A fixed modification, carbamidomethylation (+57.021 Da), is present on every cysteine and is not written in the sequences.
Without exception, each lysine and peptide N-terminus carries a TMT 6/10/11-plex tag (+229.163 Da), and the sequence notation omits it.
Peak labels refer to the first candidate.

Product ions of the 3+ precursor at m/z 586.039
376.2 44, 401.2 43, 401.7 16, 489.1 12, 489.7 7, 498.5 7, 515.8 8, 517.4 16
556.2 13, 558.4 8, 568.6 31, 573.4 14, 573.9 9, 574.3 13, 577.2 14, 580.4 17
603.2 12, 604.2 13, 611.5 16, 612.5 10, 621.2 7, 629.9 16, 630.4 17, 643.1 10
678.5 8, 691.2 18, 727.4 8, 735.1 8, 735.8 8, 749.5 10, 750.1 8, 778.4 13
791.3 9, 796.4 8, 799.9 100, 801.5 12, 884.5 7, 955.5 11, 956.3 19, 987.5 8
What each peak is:
- 401.2: y3 +LLR
- 498.5: y4 +P
- 611.5: y5 +L
- 884.5: y7 +CL
- 955.5: y8 +A
- 801.5: b3 +VKD
- 401.7: b3²⁺
- 573.4: b6²⁺ +ACL
- 629.9: b7²⁺ +L
- 678.5: b8²⁺ +P
- 735.1: b9²⁺ +L
- 791.3: b10²⁺ +L
- 580.4: precursor-H2O³⁺
Ranking: {"VKDACLLPLLR": "99%"}
Monoisotopic mass: 1755.0846 Da | Share of listed intensity explained: 29% | Cleavages seen: 7 of 10 | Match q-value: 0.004 | Protein match: Bifunctional aspartokinase/homoserine dehydrogenase 2 (metL, P00562) | Position in protein: 243-253 | Organism: Escherichia coli | Measured neutral mass: 1755.095 Da | Stretches of unproven order: V1-D3, C5-L6

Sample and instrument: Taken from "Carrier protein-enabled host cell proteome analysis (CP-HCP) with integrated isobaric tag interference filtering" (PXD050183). The biological material was derived from Escherichia coli. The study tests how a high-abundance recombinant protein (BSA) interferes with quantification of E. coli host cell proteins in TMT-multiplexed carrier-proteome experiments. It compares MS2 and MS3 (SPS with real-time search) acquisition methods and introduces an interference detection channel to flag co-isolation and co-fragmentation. The peptides result from digestion with trypsin. Peptides were fragmented with CID and the spectra were recorded on Orbitrap Fusion. Expect fragment mass errors of up to 0.5 m/z.